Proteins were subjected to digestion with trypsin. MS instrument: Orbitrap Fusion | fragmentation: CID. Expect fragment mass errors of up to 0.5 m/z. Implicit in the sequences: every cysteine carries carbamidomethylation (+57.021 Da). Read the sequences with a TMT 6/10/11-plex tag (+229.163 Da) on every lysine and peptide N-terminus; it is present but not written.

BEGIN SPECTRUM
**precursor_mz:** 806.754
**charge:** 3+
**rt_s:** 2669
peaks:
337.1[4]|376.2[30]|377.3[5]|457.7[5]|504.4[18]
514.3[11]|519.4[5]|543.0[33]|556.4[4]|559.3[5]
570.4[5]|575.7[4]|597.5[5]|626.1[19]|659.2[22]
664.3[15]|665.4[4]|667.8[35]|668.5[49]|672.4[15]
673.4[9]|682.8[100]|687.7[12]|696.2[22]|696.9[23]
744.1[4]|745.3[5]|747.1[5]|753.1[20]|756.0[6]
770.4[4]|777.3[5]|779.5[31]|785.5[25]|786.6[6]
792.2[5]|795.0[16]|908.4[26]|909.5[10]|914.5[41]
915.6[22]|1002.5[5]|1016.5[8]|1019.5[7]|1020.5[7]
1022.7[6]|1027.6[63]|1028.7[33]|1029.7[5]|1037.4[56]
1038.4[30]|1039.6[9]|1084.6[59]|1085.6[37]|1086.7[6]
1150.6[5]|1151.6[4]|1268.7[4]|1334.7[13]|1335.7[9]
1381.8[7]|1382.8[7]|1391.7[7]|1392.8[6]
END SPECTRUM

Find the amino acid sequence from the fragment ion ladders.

Precursor neutral mass is 2417.240 Da (m/z 806.754, charge state 3+).

With water plus a proton (19.018) as the starting point, the y ladder from the C-terminus reads:
y1 376.2: +357.2 = K(+229.16)
y2 504.4: +128.2 = Q
y3 664.3: +159.9 = C(+57.02)
y4 779.5: +115.2 = D
y5 908.4: +128.9 = E
y6 1037.4: +129.0 = E
y7 1150.6: +113.2 = L/I
y9 1334.7: +184.1 = a gap consistent with A + L/I, or P + S
y10 1391.7: +57.0 = G
Interval from the last y ion to the full peptide (MH+): 1026.5 = an unread stretch

b ions, from the N-terminus, starting at a proton (1.007):
b? 559.3: +558.3 = an unread stretch
b? 672.4: +113.1 = L/I
b? 785.5: +113.1 = L/I
b? 914.5: +129.0 = E
b? 1027.6: +113.1 = L/I
b? 1084.6: +57.0 = G
b? 1268.7: +184.1 = a gap consistent with A + L/I, or P + S
b? 1381.8: +113.1 = L/I

Combined: [gap 558.3]LLELG[gap 184.1]LEEDCQK. These steps give only the mass of each gap. Read L as L or I.

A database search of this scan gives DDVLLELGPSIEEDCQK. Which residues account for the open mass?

Gap 558.3 -> [+229.1629]-DDV (558.285)
Gap 184.1 -> PS (184.085)
Total: 2417.240 Da calculated, 2417.240 Da from the precursor.

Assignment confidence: 99%
Ions assigned:
ion	m/z
y1	376.2
y1+i	377.3
y2	504.4
b7(2+)	514.3
y6(2+)	519.4
b8(2+)	543.0
b3	559.3
y7(2+)	575.7
b10-H2O(2+)	626.1
y3	664.3
y3+i	665.4
y9(2+)	667.8
b4	672.4
y10(2+)	696.2
y11-H2O(2+)	744.1
b12-H2O(2+)	747.1
y11(2+)	753.1
b12(2+)	756.0
y4	779.5
b5	785.5
b5+i	786.6
y5	908.4
y5+i	909.5
b6	914.5
b6+i	915.6
y6-H2O	1019.5
b7	1027.6
b7+i	1028.7
y6	1037.4
y6+i	1038.4
b8	1084.6
b8+i	1085.6
y7	1150.6
y7+i	1151.6
b10	1268.7
y9	1334.7
y9+i	1335.7
b11	1381.8
b11+i	1382.8
y10	1391.7
y10+i	1392.8